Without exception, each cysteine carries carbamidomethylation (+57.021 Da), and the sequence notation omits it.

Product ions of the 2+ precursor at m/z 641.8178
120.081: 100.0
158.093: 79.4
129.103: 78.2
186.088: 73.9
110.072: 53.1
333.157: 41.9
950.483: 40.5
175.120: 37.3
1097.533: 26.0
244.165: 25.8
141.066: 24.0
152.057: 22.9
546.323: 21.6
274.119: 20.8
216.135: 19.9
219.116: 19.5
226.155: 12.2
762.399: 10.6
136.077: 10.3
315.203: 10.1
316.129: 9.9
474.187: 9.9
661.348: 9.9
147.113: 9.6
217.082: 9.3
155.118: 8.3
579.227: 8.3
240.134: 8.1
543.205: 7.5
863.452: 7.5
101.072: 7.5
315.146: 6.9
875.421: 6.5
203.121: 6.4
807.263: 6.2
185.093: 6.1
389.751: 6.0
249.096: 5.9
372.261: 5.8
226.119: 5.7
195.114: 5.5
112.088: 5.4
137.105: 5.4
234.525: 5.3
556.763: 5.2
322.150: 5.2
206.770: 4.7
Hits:
* NAFSTTDSSKPK, 99%
Theoretical neutral mass: 1281.6201 Da | Matched intensity: 64% | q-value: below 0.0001 | Source protein: NCA2-domain-containing protein (NCU06403, Q7S9E4) | Neutral mass: 1281.621 Da | Order not fixed by the main ion series: N1-A2
Explained peaks:
120.081: 100.0 (immonium F)
158.093: 79.4 (a2)
129.103: 78.2 (y1-H2O)
186.088: 73.9 (b2)
110.072: 53.1 (?)
333.157: 41.9 (b3)
950.483: 40.5 (y9)
175.120: 37.3 (?)
1097.533: 26.0 (y10)
244.165: 25.8 (y2)
141.066: 24.0 (?)
152.057: 22.9 (?)
546.323: 21.6 (y5)
274.119: 20.8 (?)
216.135: 19.9 (int. SK)
219.116: 19.5 (?)
226.155: 12.2 (y2-H2O)
762.399: 10.6 (y7)
136.077: 10.3 (?)
315.203: 10.1 (?)
316.129: 9.9 (b3-NH3)
474.187: 9.9 (?)
661.348: 9.9 (y6)
147.113: 9.6 (y1)
217.082: 9.3 (int. TD)
155.118: 8.3 (?)
579.227: 8.3 (?)
240.134: 8.1 (?)
543.205: 7.5 (?)
863.452: 7.5 (y8)
101.072: 7.5 (?)
315.146: 6.9 (b3-H2O)
875.421: 6.5 (?)
203.121: 6.4 (?)
807.263: 6.2 (?)
185.093: 6.1 (?)
389.751: 6.0 (?)
249.096: 5.9 (?)
372.261: 5.8 (y3)
226.119: 5.7 (?)
195.114: 5.5 (?)
112.088: 5.4 (?)
137.105: 5.4 (?)
234.525: 5.3 (?)
556.763: 5.2 (?)
322.150: 5.2 (?)
206.770: 4.7 (?)

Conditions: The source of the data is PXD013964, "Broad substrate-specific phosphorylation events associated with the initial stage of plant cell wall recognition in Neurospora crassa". Material from Neurospora crassa was analysed. Sample details: strain: FGSC 2489; genotype: wild type; medium: Vogel's salts, pre-grown on 2% sucrose; treatment: D-galacturonic acid + L-rhamnose; dose: 1 mM each; time: 2 minute. Digest: trypsin. These spectra were measured on Q Exactive.